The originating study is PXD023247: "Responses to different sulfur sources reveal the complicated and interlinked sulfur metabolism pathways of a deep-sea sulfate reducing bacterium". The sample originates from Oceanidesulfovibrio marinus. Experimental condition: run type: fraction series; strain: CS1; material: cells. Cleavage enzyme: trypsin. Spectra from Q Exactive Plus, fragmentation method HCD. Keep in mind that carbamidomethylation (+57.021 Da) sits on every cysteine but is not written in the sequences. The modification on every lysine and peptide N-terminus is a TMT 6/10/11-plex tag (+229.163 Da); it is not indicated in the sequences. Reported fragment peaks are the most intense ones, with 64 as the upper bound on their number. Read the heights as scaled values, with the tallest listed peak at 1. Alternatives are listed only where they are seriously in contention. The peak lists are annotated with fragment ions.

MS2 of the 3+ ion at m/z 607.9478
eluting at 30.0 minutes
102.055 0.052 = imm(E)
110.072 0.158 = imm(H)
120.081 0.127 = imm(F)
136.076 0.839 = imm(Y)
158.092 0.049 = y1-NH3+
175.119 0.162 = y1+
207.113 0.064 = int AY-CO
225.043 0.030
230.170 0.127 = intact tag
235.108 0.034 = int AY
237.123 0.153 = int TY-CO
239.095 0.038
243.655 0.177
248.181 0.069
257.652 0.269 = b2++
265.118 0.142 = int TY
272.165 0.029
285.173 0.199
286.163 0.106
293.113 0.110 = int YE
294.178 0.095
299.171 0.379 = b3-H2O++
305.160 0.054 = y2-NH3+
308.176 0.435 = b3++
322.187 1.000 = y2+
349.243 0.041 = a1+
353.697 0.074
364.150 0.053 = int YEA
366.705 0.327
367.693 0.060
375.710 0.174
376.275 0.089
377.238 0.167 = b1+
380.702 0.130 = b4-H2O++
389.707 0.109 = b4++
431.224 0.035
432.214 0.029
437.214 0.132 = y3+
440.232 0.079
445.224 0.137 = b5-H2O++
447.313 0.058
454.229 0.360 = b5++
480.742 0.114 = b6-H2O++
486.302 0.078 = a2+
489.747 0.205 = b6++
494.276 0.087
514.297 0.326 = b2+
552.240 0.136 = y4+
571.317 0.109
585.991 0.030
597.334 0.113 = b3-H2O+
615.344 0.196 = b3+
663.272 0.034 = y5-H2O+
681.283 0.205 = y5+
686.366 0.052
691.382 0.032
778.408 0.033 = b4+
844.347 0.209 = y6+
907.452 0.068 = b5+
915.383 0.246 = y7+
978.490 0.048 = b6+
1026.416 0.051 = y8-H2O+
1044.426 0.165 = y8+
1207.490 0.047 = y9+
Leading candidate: FHTYEAYEDDFR
Chance of being right: 0.99
Runners-up: none close
PTMs: only the fixed ones
Chemical formula: C81[13C]4H113N18[15N]O26
Calculated monoisotopic mass: 1820.8209 Da
Bonds covered: 11 of 11
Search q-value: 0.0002
Organism: Oceanidesulfovibrio marinus
Observed mass: 1820.822 Da
Order taken from the database: none